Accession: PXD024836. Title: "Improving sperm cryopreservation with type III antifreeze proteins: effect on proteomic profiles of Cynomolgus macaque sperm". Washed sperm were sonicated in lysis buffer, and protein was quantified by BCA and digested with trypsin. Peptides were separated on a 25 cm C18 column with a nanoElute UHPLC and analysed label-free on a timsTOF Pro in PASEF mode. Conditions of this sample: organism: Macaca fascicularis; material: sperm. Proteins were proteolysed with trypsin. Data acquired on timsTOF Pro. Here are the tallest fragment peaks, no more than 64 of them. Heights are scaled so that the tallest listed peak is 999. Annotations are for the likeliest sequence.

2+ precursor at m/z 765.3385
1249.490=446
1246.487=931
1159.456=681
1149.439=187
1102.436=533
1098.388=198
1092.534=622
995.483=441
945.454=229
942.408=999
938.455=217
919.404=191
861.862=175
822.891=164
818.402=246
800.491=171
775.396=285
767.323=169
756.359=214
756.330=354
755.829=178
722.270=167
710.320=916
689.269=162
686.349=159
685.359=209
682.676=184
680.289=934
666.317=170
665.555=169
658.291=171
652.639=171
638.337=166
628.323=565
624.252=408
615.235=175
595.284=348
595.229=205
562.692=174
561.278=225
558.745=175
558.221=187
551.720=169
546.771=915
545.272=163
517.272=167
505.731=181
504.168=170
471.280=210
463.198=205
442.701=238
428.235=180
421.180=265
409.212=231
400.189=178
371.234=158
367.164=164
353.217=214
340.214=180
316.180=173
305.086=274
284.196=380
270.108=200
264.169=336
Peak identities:
  284.196 b3
  353.217 b4-H2O
  409.212 y3
  421.180 y6^2
  463.198 y7-NH3^2
  551.720 y8^2
  595.284 y4
  615.235 y10-NH3^2
  680.289 y11^2
  710.320 y5
  756.330 prec-H2O^2
  942.408 y7
  1102.436 y8
  1159.456 y9
  1246.487 y10
Best match: GLISGC(cam)TMDWFSR [confident, 99%]
Mods: carbamidomethylation on C6
Mass error: -11.6 ppm
Bond coverage: 9 of 12
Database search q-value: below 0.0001
Neutral mass: 1528.662 Da
Termini: one end was not made by the enzyme
Residues whose order the peaks leave open: G1-L2, F11-R13